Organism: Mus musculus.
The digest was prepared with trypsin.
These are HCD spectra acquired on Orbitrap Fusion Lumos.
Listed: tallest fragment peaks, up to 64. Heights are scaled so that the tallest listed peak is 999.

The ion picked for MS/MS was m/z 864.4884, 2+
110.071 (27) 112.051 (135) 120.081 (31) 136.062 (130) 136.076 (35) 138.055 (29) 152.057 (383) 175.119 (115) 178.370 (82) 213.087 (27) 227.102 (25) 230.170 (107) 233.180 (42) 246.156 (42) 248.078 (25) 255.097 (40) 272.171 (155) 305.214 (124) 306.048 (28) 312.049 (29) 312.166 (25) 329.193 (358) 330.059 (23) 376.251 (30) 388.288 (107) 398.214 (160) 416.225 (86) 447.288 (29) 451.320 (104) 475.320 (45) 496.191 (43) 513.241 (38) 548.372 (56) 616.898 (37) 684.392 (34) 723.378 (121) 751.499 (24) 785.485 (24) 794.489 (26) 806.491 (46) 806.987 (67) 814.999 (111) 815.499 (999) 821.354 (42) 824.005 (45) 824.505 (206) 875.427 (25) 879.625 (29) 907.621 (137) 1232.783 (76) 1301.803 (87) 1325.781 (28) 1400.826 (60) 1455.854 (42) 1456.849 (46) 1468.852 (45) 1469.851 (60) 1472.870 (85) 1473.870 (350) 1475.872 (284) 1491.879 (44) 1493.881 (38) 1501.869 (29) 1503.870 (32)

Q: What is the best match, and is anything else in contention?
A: [TMTpro]-GLK[TMTpro]PLDS[Phospho]PGR
Estimated confidence: confident

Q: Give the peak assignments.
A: 175.119 is y1; 305.214 is intact tag; 312.166 is y3-NH3; 329.193 is y3; 398.214 is y4-H3PO4; 475.320 is b2; 496.191 is y4; 513.241 is y5-H3PO4; 616.898 is b6++; 723.378 is y7-H3PO4; 815.499 is precursor-H3PO4++; 821.354 is y7; 879.625 is a3; 907.621 is b3; 1232.783 is b6; 1301.803 is b7-H3PO4

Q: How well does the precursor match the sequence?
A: The m/z should be 864.4887 in theory, so the error is -0.3 ppm.